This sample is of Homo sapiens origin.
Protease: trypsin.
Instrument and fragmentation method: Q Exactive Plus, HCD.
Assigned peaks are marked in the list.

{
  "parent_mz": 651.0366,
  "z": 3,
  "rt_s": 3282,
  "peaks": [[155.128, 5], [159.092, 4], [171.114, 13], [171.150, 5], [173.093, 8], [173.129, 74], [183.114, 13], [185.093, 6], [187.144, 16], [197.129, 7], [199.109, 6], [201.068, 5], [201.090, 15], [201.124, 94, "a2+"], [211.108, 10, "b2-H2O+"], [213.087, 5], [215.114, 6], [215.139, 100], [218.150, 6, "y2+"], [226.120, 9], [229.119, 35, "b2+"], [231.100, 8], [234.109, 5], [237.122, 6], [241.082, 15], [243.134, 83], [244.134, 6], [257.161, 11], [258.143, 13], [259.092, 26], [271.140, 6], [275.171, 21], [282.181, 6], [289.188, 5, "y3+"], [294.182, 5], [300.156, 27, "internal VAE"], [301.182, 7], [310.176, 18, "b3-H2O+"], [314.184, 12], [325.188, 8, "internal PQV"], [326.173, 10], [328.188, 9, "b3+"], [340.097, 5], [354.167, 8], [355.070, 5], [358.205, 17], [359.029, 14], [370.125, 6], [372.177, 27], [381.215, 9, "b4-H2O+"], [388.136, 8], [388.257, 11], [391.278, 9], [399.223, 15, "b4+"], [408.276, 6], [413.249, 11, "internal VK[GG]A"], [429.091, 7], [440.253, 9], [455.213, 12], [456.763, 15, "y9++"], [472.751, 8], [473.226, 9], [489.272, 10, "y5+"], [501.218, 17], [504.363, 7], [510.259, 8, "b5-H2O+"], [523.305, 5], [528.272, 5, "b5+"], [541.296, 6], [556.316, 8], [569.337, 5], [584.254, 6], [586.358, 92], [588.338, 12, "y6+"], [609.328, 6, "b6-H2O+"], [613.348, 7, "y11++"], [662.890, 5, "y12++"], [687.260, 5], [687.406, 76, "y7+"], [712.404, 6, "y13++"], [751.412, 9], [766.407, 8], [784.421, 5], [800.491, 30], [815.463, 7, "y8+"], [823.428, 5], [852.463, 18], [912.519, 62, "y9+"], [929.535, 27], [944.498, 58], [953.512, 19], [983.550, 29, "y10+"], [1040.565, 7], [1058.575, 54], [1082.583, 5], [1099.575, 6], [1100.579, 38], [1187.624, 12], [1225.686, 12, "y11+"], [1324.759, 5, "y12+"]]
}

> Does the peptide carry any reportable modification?
Yes. To report: a diglycine remnant of ubiquitin on K8.

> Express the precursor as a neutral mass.
In daltons, 1950.088, from (m/z − 1.00728) × 3.

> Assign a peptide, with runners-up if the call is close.
EVVAEVVK[GG]APQVVAEAAK
Assignment confidence: 99%